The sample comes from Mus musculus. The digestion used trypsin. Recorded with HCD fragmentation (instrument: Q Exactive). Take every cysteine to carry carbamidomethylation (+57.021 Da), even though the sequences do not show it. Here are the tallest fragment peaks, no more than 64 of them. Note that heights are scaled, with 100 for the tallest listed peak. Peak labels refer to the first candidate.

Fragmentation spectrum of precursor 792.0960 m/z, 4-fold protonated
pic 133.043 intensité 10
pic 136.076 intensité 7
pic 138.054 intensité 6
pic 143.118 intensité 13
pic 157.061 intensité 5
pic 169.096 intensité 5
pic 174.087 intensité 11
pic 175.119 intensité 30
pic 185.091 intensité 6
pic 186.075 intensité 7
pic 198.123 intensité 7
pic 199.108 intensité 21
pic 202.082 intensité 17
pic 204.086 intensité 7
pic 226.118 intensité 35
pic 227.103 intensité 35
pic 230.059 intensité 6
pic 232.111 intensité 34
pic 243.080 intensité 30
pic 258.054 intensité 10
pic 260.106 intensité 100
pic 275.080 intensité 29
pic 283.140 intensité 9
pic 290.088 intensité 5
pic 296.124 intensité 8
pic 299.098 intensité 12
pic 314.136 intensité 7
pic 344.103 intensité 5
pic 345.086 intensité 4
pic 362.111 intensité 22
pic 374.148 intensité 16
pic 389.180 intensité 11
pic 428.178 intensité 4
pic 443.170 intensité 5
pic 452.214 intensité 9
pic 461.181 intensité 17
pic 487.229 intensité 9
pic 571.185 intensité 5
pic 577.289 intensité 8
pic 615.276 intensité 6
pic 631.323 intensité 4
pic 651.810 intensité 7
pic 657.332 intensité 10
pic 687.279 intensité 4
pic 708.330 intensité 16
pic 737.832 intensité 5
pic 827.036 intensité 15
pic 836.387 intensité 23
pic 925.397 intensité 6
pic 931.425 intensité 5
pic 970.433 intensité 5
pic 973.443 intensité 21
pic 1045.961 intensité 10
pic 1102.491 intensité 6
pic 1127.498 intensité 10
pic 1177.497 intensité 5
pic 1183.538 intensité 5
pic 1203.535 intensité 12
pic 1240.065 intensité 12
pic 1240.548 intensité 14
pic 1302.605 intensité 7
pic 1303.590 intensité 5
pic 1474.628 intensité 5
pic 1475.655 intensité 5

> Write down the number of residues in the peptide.
27 amino acid residues.

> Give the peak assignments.
175.119 y1+ +R; 577.289 y4+ +CNK; 708.330 y5+ +M; 836.387 y6+ +Q; 973.443 y7+ +H; 487.229 y7++; 1102.491 y8+ +E; 1203.535 y9+ +T; 1302.605 y10+ +V; 651.810 y10++; 737.832 y12++ +GD; 1045.961 y18++; 1127.498 y19++ +Y; 1240.065 y21++ +PQ; 827.036 y21+++; 931.425 y24+++ +SPE; 260.106 b2+ +VC; 374.148 b3+ +N; 461.181 b4+ +S; 687.279 b6+ +PE; 443.170 b4-H2O+; 232.111 a2+; 174.087 internal NS-CO; 185.091 internal SP; 198.123 internal PQ-CO; 199.108 internal PE-CO; 202.082 internal NS; 226.118 internal PQ; 227.103 internal PE; 275.080 internal CN; 296.124 internal SPE-H2O; 314.136 internal SPE; 344.103 internal CNS-H2O; 362.111 internal CNS; 389.180 internal PQY; 428.178 internal NSPE; 452.214 internal PEPQ; 615.276 internal PEPQY; 631.323 internal PQYGGK; 133.043 Imm-C(cam); 136.076 Imm-Y

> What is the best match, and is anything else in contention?
1) VCNSPEPQYGGKDCVGDVTEHQMCNKR (confidence 99%)